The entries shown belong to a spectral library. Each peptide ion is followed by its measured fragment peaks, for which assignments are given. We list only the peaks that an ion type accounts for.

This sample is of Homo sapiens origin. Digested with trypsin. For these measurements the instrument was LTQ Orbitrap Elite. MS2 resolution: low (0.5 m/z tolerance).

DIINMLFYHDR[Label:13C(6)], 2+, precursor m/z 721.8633
229.1 10 b2
296.2 10 y2
342.2 7 b3
433.2 27 y3
456.3 13 b4
457.2 4 b4 13C
494.3 10 y7 2+
542.4 5 y8-H2O 2+
551.3 36 y8 2+
587.3 35 b5
596.4 76 y4
597.4 16 y4 13C
607.9 88 y9 2+
655.4 19 y10-H2O 2+
664.6 33 y10 2+
700.4 14 b6
713.2 38 precursor-H2O 2+
743.4 100 y5
744.4 27 y5 13C
830.5 9 b7-NH3
831.5 4 b7-NH3 13C
847.6 8 b7
856.5 78 y6
857.5 32 y6 13C
987.6 34 y7
988.6 14 y7 13C
1010.5 5 b8
1101.6 62 y8
1102.6 26 y8 13C
1147.6 11 b9
1148.6 6 b9 13C
1214.7 15 y9
1215.9 8 y9 13C
1262.7 12 b10
1263.7 8 b10 13C
Posterior probability: 0.99

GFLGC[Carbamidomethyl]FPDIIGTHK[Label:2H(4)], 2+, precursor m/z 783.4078
428.2 5 y4-H2O
446.3 14 y4
447.2 4 y4 13C
507.3 10 a5 or y9-H2O 2+
516.4 7 y9 2+
535.2 9 b5
559.3 16 y5
596.2 8 y10 2+
625.0 42 y11 2+
654.3 14 a6
672.5 23 y6
681.5 53 y12 2+
774.5 31 precursor-H2O 2+
866.5 9 y8-H2O
884.5 100 y8
885.5 42 y8 13C
894.4 6 b8
1007.5 9 b9
1008.6 6 b9 13C
1013.6 5 y9-H2O
1031.6 54 y9
1032.6 21 y9 13C
1120.5 12 b10
1121.6 5 b10 13C
1191.6 14 y10
1192.6 7 y10 13C
1248.7 25 y11
1249.6 15 y11 13C
1361.7 4 y12
Posterior probability: 0.99

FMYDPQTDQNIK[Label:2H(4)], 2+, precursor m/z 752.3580
251.0 18 a2
279.0 17 b2
442.2 7 b3
474.3 30 y8 2+
489.3 3 y4-NH3
506.2 5 y4
531.9 4 y9 2+
557.2 42 b4
558.1 6 b4 13C
613.3 18 y10 2+
621.4 8 y5
679.0 6 y11 2+
722.4 14 y6
743.4 12 precursor-H2O 2+
782.3 6 b6
850.5 4 y7
883.4 6 b7
929.6 5 y8-H2O
947.6 100 y8
948.6 27 y8 13C
998.5 6 b8
999.5 3 b8 13C
1062.6 36 y9
1063.8 12 y9 13C
1126.5 4 b9
1223.5 3 b10-NH3
1224.6 2 b10-NH3 13C
1225.6 38 y10
1226.6 16 y10 13C
1353.5 8 b11
1354.6 6 b11 13C
Posterior probability: 0.99